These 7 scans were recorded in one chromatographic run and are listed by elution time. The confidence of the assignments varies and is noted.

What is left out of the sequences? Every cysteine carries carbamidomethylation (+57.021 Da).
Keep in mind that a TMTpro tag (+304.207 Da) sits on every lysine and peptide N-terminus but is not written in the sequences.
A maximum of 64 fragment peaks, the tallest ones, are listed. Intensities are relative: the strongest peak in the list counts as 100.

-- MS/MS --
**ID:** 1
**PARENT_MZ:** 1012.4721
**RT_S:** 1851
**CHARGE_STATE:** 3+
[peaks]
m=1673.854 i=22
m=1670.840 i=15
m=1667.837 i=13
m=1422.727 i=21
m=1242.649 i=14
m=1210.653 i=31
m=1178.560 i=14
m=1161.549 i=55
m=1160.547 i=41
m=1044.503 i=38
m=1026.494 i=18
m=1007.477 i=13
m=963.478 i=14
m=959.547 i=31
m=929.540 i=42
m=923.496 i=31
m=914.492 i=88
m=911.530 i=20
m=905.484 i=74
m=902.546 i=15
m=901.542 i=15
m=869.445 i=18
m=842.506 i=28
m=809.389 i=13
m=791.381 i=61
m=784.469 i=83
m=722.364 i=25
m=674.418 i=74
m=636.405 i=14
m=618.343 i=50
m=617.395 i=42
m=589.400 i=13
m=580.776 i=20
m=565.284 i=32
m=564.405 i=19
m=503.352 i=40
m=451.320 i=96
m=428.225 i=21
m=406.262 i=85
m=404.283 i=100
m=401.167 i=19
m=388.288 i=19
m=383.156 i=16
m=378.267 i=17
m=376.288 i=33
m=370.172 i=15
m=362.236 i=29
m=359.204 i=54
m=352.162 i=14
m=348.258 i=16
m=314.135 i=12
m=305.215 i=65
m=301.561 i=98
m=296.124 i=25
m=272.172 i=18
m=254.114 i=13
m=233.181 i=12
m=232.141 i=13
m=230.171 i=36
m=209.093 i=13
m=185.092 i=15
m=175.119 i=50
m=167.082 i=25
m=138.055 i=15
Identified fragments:
| m/z | ion |
|---|---|
| 175.12 | y1 +R |
| 359.20 | y3 +PS |
| 404.28 | b1 +V |
| 503.35 | b2 +V |
| 617.40 | b3 +N |
| 674.42 | b4 +G |
| 842.51 | b6 +PA |
| 929.54 | b7 +S |
| 428.23 | y4-H3PO4 |
| 565.28 | y5-H3PO4 |
| 791.38 | y7-H3PO4 |
| 1160.55 | y11-H3PO4 |
| 580.78 | y11-H3PO4 2+ |
| 911.53 | b7-H2O |
| 376.29 | a1 |
| 589.40 | a3 |
| 901.54 | a7 |
| 296.12 | int. PSE-H2O |
| 314.14 | int. PSE |
| 370.17 | int. PGSQ |
| 401.17 | int. SPSE |
| 305.22 | tag ion |
| 902.55 | a7 iso1 |
| 1161.55 | y11-H3PO4 iso1 |
Call: VVNGPASPSESTSEEPGSQPEHS[Phospho]PSR at M+2
Posterior probability: 98%
Source protein: Kinase non-catalytic C-lobe domain-containing protein 1 (Kndc1, Q0KK55)
Position in protein: 945-970

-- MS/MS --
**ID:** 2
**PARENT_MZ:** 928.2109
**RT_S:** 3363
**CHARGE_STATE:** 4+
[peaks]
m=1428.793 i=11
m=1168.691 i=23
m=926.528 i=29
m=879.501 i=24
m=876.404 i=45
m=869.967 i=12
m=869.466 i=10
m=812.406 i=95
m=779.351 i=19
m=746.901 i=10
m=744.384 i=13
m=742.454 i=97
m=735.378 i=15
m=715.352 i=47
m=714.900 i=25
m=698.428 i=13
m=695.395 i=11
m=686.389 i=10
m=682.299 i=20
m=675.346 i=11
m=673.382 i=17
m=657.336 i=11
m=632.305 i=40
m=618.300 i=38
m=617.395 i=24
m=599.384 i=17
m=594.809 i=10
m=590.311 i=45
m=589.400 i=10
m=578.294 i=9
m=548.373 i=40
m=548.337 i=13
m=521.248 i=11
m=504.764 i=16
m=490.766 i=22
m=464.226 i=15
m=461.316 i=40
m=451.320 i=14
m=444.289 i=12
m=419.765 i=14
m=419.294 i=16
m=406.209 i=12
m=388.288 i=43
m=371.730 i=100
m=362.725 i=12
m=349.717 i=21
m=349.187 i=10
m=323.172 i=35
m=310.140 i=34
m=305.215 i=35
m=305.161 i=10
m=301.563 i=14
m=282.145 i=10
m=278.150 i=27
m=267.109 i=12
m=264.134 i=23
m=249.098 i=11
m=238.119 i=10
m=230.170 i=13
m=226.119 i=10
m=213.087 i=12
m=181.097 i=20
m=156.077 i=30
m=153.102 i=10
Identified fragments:
| m/z | ion |
|---|---|
| 156.08 | y1 +H |
| 682.30 | y6 |
| 779.35 | y7 +P |
| 876.40 | y8 +P |
| 746.90 | y11 2+ +PSK |
| 461.32 | b1 +R |
| 504.76 | b6 2+ |
| 267.11 | y2-NH3 |
| 464.23 | y4-CH4SO |
| 521.25 | y5-CH4SO |
| 618.30 | y6-CH4SO |
| 715.35 | y7-CH4SO |
| 812.41 | y8-CH4SO |
| 1428.79 | y11-CH4SO |
| 714.90 | y11-CH4SO 2+ |
| 742.45 | b4-H3PO4 |
| 371.73 | b4-H3PO4 2+ |
| 594.81 | b8-H3PO4 2+ |
| 744.38 | b11-H3PO4 2+ |
| 310.14 | int. PPD |
| 323.17 | int. PPQ |
| 349.19 | int. PPPG |
| 599.38 | int. PSK-H2O |
| 617.40 | int. PSK |
| 632.31 | int. PPQPPD |
| 926.53 | int. PPDPSK |
| 305.22 | tag ion |
Call: RPTT[Phospho]PAPT[Phospho]PTTPPQPPDPSKPPPGPM[Oxidation]QH at M+1
Posterior probability: 75%
Alternatives: RPT[Phospho]TPAPT[Phospho]PTTPPQPPDPSKPPPGPM[Oxidation]QH at M+1 [5%]; RPTT[Phospho]PAPTPTT[Phospho]PPQPPDPSKPPPGPM[Oxidation]QH at M+1 [5%]
Localization is not certain.
Source protein: E3 ubiquitin-protein ligase PPP1R11 (Ppp1r11, A5A4Y9)
Position in protein: 104-131

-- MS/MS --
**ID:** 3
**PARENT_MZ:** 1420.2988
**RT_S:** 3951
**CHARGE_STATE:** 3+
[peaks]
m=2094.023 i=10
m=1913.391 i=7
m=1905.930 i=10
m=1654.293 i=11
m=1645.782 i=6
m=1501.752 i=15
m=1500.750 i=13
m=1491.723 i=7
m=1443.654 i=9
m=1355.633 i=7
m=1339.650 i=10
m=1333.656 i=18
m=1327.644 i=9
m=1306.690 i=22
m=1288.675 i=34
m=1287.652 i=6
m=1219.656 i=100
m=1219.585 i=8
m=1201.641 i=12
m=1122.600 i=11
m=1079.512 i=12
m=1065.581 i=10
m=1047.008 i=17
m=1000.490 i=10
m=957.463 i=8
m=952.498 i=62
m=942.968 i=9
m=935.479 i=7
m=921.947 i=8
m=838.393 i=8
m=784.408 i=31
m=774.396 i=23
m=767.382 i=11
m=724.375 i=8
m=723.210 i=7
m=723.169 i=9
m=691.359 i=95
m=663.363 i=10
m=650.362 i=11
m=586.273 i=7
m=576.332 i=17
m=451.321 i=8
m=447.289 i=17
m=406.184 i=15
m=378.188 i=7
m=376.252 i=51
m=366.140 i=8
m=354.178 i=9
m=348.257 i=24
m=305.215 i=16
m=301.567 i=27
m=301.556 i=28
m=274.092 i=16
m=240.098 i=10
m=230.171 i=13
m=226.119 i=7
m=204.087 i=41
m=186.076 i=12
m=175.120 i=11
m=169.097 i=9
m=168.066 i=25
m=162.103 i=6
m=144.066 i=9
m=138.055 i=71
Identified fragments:
| m/z | ion |
|---|---|
| 175.12 | y1 +R |
| 784.41 | y7 |
| 952.50 | y9 +PA |
| 1065.58 | y10 +L |
| 1122.60 | y11 +G |
| 1219.66 | y12 +P |
| 376.25 | b1 +A |
| 447.29 | b2 +A |
| 576.33 | b3 +E |
| 691.36 | b4 +D |
| 838.39 | b5 +M[Oxidation] |
| 767.38 | y7-NH3 |
| 1288.68 | y13-H3PO4 |
| 1500.75 | y15-H3PO4 |
| 1905.93 | y20-H3PO4 |
| 774.40 | b5-CH4SO |
| 1000.49 | b7-CH4SO |
| 1443.65 | b11-CH4SO |
| 348.26 | a1 |
| 663.36 | a4 |
| 169.10 | int. AP |
| 226.12 | int. PAG |
| 354.18 | int. PAGQ |
| 406.18 | int. PGGGH |
| 305.22 | tag ion |
| 1501.75 | y15-H3PO4 iso1 |
Call: AAEDM[Oxidation]PEAEQDLERAPT[Phospho]PGGGHPDS[Phospho]PGLPAPAGQQQR at M+1
Posterior probability: 60%
Alternatives: AAEDM[Oxidation]PEAEQ[Deamidated]DLERAPT[Phospho]PGGGHPDS[Phospho]PGLPAPAGQQQR [30%]
The 1 Da shift has two readings: isotope or deamidation.
Source protein: Amyloid-beta A4 precursor protein-binding family A member 1 (Apba1, B2RUJ5)
Position in protein: 293-329

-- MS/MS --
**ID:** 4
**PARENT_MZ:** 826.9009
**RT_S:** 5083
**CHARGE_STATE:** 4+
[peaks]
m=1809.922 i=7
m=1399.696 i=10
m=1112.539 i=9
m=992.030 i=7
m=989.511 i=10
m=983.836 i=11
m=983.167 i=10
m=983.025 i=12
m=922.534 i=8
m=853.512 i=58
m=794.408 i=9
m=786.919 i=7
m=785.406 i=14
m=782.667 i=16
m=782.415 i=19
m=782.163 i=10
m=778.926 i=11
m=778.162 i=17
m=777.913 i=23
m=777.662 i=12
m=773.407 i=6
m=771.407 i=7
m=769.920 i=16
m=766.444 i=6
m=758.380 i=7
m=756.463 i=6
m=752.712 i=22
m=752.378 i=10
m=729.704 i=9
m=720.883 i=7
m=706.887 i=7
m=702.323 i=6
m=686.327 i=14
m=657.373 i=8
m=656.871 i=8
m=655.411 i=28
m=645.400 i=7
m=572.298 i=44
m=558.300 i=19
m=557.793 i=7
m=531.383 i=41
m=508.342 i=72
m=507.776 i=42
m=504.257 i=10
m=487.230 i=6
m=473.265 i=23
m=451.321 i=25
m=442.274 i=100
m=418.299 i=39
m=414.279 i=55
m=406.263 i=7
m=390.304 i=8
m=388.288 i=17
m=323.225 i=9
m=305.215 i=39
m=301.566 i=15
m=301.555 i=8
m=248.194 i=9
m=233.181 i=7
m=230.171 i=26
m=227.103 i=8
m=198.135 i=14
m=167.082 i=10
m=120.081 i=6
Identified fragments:
| m/z | ion |
|---|---|
| 451.32 | y1 +K |
| 508.34 | y2 +G |
| 655.41 | y3 +F |
| 756.46 | y4 +T |
| 853.51 | y5 +P |
| 442.27 | b1 +H |
| 473.27 | b5 2+ |
| 922.53 | y6-H3PO4 |
| 656.87 | y9-H3PO4 2+ |
| 769.92 | y11-H3PO4 2+ |
| 983.03 | y15-H3PO4 2+ |
| 771.41 | b4-H2O |
| 507.78 | b6-H3PO4 2+ |
| 572.30 | b7-H3PO4 2+ |
| 720.88 | b10-H3PO4 2+ |
| 785.41 | b11-H3PO4 2+ |
| 414.28 | a1 |
| 227.10 | int. EP |
| 504.26 | int. PSYR |
| 120.08 | immonium F |
| 305.22 | tag ion |
| 657.37 | y9-H3PO4 2+ iso1 |
Call: HPSYRS[Phospho]EPSLEPESFRS[Phospho]PTFGK at M+1
Posterior probability: 95%
Source protein: Palmitoyltransferase ZDHHC5 (Zdhhc5, Q8VDZ4)
Position in protein: 393-414

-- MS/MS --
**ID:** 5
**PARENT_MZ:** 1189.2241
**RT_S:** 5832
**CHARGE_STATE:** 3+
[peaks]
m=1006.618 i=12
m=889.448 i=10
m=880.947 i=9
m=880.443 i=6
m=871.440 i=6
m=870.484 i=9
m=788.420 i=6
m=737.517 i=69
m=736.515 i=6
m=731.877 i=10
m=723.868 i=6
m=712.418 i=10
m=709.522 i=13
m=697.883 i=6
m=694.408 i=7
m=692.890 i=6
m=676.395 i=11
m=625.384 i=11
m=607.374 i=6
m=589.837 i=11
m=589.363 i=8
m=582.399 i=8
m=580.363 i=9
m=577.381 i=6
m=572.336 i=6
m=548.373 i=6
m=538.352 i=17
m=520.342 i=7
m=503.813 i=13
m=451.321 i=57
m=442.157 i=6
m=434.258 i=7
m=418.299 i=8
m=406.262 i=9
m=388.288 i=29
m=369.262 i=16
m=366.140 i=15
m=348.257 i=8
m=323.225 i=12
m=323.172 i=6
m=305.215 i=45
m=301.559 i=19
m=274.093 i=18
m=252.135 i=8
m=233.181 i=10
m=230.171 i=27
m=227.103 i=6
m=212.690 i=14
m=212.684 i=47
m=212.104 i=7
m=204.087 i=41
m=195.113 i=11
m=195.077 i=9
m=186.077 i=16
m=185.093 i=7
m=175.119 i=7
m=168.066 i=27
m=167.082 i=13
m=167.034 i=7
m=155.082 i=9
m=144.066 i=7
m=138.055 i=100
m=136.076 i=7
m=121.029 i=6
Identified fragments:
| m/z | ion |
|---|---|
| 451.32 | y1 +K |
| 538.35 | y2 +S |
| 625.38 | y3 +S |
| 712.42 | y4 +S |
| 870.48 | y6 +SA |
| 737.52 | b1 +K |
| 369.26 | b1 2+ |
| 1006.62 | b4 +PGD |
| 503.81 | b4 2+ |
| 589.84 | b6 2+ +GD |
| 520.34 | y2-H2O |
| 607.37 | y3-H2O |
| 694.41 | y4-H2O |
| 731.88 | y13-H3PO4 2+ |
| 697.88 | b8-H3PO4 2+ |
| 880.44 | b11-H3PO4 2+ |
| 709.52 | a1 |
| 212.10 | int. PGG |
| 252.14 | int. PPG |
| 442.16 | int. PGDGD |
| 136.08 | immonium Y |
| 305.22 | tag ion |
| 880.95 | b11-H3PO4 2+ iso1 |
Call: KPGDGDS[Phospho]FYSDFPPGGS[Phospho]TNSASSSK at M+1
Posterior probability: 25%
Alternatives: KPGDGDSFYS[Phospho]DFPPGGS[Phospho]TNSASSSK at M+1 [20%]; KPGDGDS[Phospho]FYSDFPPGGST[Phospho]NSASSSK at M+1 [20%]; KPGDGDSFYS[Phospho]DFPPGGST[Phospho]NSASSSK at M+1 [15%]
Localization is not certain.

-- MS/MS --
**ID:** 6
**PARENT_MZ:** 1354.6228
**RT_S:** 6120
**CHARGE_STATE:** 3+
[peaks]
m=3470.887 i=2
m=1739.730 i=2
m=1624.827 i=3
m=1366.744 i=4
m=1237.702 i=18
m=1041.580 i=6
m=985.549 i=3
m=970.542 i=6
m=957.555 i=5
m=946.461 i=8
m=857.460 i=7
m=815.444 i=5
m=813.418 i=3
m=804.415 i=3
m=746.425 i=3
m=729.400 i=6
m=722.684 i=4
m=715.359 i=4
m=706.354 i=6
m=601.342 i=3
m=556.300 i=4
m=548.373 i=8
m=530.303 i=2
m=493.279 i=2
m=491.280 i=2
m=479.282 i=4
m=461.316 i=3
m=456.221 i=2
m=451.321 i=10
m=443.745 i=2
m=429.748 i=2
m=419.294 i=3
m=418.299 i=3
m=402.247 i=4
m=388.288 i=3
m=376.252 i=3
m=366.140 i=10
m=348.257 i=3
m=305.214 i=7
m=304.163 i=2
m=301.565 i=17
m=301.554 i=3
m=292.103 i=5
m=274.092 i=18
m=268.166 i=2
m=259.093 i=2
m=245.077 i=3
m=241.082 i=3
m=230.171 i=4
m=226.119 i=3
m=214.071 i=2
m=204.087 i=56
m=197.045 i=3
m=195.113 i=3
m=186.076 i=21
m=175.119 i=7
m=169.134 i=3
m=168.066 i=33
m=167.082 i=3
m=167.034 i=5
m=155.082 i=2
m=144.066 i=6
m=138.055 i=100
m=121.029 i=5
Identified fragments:
| m/z | ion |
|---|---|
| 175.12 | y1 +R |
| 402.25 | y3 +QV |
| 530.30 | y4 +Q |
| 601.34 | y5 +A |
| 729.40 | y6 +Q |
| 857.46 | y7 +Q |
| 970.54 | y8 +L |
| 1041.58 | y9 +A |
| 1237.70 | y11 +PV |
| 1366.74 | y12 +E |
| 1624.83 | y14 +EE |
| 461.32 | b1 +R |
| 746.43 | b4 +GNN |
| 815.44 | b5-H3PO4 |
| 443.75 | b6-H3PO4 2+ |
| 985.55 | b7-H3PO4 |
| 493.28 | b7-H3PO4 2+ |
| 715.36 | b12-H3PO4 2+ |
| 305.21 | tag ion |
Call: RGNNS[Phospho]AVGSNADLT[Phospho]IEEDEEEEPVALQQAQQVR at M+1
Posterior probability: 98%
Source protein: Caveolae-associated protein 2 (Cavin2, Q63918)
Position in protein: 355-387

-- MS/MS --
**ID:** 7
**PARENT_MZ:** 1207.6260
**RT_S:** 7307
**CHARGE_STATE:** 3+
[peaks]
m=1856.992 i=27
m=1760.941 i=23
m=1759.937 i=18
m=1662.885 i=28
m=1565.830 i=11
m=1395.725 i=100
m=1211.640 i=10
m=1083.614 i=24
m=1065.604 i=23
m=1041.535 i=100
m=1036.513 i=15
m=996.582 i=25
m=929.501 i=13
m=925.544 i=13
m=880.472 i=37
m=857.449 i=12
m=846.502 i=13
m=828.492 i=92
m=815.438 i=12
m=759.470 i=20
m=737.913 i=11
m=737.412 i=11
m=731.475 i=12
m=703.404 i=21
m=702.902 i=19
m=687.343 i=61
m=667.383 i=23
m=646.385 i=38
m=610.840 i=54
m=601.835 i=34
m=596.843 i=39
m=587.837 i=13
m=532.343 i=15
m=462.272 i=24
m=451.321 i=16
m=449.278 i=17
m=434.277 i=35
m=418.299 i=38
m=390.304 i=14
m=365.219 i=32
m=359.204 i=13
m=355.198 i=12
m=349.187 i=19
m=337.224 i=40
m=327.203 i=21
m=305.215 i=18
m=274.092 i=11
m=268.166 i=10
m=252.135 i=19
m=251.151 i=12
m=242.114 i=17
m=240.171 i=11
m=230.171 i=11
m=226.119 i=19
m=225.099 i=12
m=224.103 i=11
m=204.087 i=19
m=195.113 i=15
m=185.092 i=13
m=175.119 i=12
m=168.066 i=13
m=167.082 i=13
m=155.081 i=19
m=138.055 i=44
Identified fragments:
| m/z | ion |
|---|---|
| 175.12 | y1 +R |
| 359.20 | y3 +PS |
| 252.14 | y5 2+ +GS |
| 687.34 | y7 +PS |
| 857.45 | y9 +GL |
| 1041.54 | y11 +PS |
| 1211.64 | y13 +GL |
| 1395.73 | y15 +PS |
| 1565.83 | y17 +GL |
| 1662.89 | y18 +P |
| 1759.94 | y19 +P |
| 880.47 | y19 2+ |
| 1856.99 | y20 +P |
| 418.30 | b1 +L |
| 532.34 | b2 +N |
| 646.39 | b3 +N |
| 759.47 | b4 +L |
| 828.49 | b5-H3PO4 |
| 925.54 | b6-H3PO4 |
| 996.58 | b7-H3PO4 |
| 1083.61 | b8-H3PO4 |
| 610.84 | b9-H3PO4 2+ |
| 667.38 | b10-H3PO4 2+ |
| 702.90 | b11-H3PO4 2+ |
| 390.30 | a1 |
| 731.48 | a4 |
| 155.08 | int. PG |
| 167.08 | int. SP-H2O |
| 185.09 | int. SP |
| 195.11 | int. PP |
| 224.10 | int. PSG-H2O |
| 225.10 | int. SH |
| 242.11 | int. PSG |
| 251.15 | int. HL |
| 268.17 | int. PGL |
| 349.19 | int. PPPG |
| 355.20 | int. GLPS |
| 365.22 | int. PPGL |
| 462.27 | int. PPPGL |
| 305.22 | tag ion |
| 703.40 | b11-H3PO4 2+ iso1 |
| 1760.94 | y19 iso1 |
Call: LNNLS[Phospho]PASHLASSSPPPGLPSGLPSGLPSGSPSR at M+1
Posterior probability: 60%
Alternatives: LNNLSPAS[Phospho]HLASSSPPPGLPSGLPSGLPSGSPSR at M+1 [35%]
Localization is not certain.
Source protein: SRC kinase signaling inhibitor 1 (Srcin1, Q9QWI6)
Position in protein: 362-395

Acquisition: Sampled organism(s): Mus musculus. The sample: material: brain. Digestion: trypsin. Acquired on Q Exactive HF with HCD.